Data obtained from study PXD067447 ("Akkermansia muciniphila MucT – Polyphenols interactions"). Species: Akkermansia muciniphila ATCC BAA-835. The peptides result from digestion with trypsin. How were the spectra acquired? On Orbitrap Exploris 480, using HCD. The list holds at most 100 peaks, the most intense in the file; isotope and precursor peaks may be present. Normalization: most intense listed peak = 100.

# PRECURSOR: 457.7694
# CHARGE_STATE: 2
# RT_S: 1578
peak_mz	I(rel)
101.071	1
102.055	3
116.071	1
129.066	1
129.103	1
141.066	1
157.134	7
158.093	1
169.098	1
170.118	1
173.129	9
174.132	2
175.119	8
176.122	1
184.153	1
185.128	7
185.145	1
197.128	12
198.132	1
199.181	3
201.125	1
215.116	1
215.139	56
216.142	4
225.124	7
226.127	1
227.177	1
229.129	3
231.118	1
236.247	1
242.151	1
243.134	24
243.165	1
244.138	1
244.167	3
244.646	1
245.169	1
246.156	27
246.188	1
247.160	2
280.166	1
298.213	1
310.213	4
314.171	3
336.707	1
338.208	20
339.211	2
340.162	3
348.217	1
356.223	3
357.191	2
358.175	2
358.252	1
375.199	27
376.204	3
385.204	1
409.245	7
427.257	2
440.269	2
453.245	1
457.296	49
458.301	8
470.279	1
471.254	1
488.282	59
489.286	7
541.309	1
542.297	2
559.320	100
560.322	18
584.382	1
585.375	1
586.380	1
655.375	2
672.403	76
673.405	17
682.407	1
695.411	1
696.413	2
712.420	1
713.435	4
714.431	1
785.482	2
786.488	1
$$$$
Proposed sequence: ELLALEAR
Conf.: confident
Competing matches: none close
Modified residues: none; Theoretical neutral mass: 913.5233 Da; Precursor error: +1.1 ppm; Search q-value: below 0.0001; From protein: Methylated-DNA--protein-cysteine methyltransferase (Amuc_1567, B2ULK1); Protein positions: 160-167; Protein's organism: Akkermansia muciniphila
Explained peaks: a1+ (102.055), int(LA-CO) (157.134), y1-NH3+ (158.093), y1+ (175.119), y1+ M+1 (176.122), int(LA) (185.128), int(LL-CO) (199.181), a2+ (215.139), a2+ M+1 (216.142), b2-H2O+ (225.124), b2-H2O+ M+1 (226.127), int(LL) (227.177), y2-NH3+ (229.129), b2+ (243.134), b2+ M+1 (244.138), y4++ (244.646), y2+ (246.156), y2+ M+1 (247.160), y5++ (280.166), int(LLA) (298.213), int(ALE) (314.171), y6++ (336.707), b3-H2O+ (338.208), b3-H2O+ M+1 (339.211), y3-H2O+ (357.191), y3-NH3+ (358.175), y3+ (375.199), y3+ M+1 (376.204), b4-H2O+ (409.245), b4+ (427.257), y4-NH3+ (471.254), y4+ (488.282), y4+ M+1 (489.286), y5-H2O+ (541.309), y5-NH3+ (542.297), y5+ (559.320), y5+ M+1 (560.322), y6-NH3+ (655.375), y6+ (672.403), y6+ M+1 (673.405), y7+ (785.482), y7+ M+1 (786.488)